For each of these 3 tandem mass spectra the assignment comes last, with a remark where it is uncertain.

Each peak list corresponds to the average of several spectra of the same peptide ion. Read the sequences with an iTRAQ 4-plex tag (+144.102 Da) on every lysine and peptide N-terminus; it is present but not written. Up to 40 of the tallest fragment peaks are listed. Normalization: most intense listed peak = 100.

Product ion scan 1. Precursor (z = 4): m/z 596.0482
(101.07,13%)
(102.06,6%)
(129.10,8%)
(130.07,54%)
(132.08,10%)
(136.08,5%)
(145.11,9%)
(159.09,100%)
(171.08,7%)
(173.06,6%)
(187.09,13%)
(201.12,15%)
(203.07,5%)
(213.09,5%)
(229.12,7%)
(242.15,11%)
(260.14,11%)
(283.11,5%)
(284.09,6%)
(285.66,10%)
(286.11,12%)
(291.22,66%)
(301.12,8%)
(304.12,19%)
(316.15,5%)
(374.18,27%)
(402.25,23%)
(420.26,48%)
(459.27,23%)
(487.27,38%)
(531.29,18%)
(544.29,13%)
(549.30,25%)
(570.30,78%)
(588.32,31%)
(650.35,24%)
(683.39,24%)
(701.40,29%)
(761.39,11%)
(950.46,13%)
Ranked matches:
1. DNLTLWTSDLQGDQTEEK	near certain, 99%
Fragment matches: 291.22 (y1) | 420.26 (y2) | 549.30 (y3) | 650.35 (y4) | 950.46 (y7) | 260.14 (b1) | 374.18 (b2) | 487.27 (b3) | 588.32 (b4) | 701.40 (b5) | 402.25 (y2-H2O) | 531.29 (y3-H2O) | 761.39 (y5-NH3) | 570.30 (b4-H2O) | 683.39 (b5-H2O) | 459.27 (a3) | 173.06 (int(GD)) | 201.12 (int(DL-CO)) | 203.07 (int(SD)) | 229.12 (int(DL)) | 242.15 (int(LQ)) | 286.11 (int(TSD-H2O)) | 301.12 (int(QGD)) | 304.12 (int(TSD)) | 316.15 (int(SDL)) | 101.07 (imm Q) | 102.06 (imm E) | 159.09 (imm W) | 145.11 (cleaved tag)

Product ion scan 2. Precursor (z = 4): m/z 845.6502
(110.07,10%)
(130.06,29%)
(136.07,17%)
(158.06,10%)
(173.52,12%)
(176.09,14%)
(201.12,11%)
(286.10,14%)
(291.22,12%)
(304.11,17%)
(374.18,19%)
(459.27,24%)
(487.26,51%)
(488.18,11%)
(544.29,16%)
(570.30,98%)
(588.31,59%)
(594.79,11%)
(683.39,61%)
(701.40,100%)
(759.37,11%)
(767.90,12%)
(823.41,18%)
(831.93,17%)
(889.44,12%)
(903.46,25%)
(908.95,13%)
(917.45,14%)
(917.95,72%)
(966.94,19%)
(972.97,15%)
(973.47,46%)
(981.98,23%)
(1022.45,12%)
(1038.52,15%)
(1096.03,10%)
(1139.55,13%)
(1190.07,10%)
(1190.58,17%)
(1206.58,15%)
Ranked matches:
1. DNLTLW(+15.99)TSDLQGDQT(+79.97)EEKSKDEGLE	toss-up, 60%
2. DNLTLW(+15.99)TSDLQGDQTEEKS(+79.97)KDEGLE	toss-up, 40%
The site of the modification is ambiguous.
Fragment matches (top candidate): 966.94 (y14 2+) | 374.18 (b2) | 487.26 (b3) | 588.31 (b4) | 701.40 (b5) | 903.46 (b6) | 1206.58 (b9) | 767.90 (y11-H3PO4 2+) | 831.93 (y12-H3PO4 2+) | 889.44 (y13-H3PO4 2+) | 917.95 (y14-H3PO4 2+) | 981.98 (y15-H3PO4 2+) | 1022.45 (y15-NH3 2+) | 1038.52 (y16-H3PO4 2+) | 1096.03 (y17-H3PO4 2+) | 1139.55 (y18-H3PO4 2+) | 1190.07 (y19-H3PO4 2+) | 570.30 (b4-H2O) | 683.39 (b5-H2O) | 459.27 (a3) | 286.10 (int(TSD-H2O)) | 304.11 (int(TSD)) | 1190.58 (y19-H3PO4 2+ isotope)

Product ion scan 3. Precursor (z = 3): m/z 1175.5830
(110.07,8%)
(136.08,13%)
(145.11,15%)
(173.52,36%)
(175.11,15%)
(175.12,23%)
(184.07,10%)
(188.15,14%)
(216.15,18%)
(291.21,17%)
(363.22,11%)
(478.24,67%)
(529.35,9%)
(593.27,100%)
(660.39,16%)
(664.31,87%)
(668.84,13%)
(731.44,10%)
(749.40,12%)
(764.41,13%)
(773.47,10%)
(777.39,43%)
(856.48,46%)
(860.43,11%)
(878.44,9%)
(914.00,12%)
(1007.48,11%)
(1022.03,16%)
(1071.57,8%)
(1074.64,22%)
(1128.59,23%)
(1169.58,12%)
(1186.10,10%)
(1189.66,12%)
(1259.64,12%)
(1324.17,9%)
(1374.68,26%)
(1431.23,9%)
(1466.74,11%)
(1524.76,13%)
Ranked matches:
1. AFDDAITEFDNVSEDSYKDSTLIMQLLR	near certain, 99%
Fragment matches: 175.12 (y1) | 529.35 (y4) | 660.39 (y5) | 773.47 (y6) | 1074.64 (y9) | 1189.66 (y10) | 731.44 (y11 2+) | 856.48 (y13 2+) | 914.00 (y14 2+) | 1022.03 (y16 2+) | 1071.57 (y17 2+) | 1128.59 (y18 2+) | 1186.10 (y19 2+) | 1259.64 (y20 2+) | 1324.17 (y21 2+) | 1374.68 (y22 2+) | 1431.23 (y23 2+) | 1466.74 (y24 2+) | 216.15 (b1) | 363.22 (b2) | 478.24 (b3) | 593.27 (b4) | 664.31 (b5) | 777.39 (b6) | 878.44 (b7) | 1007.48 (b8) | 860.43 (b7-H2O) | 188.15 (a1) | 749.40 (a6) | 1169.58 (prec-H2O 3+) | 136.08 (imm Y) | 145.11 (cleaved tag)

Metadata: Species: Plasmodium falciparum. Ion dissociation was performed by HCD.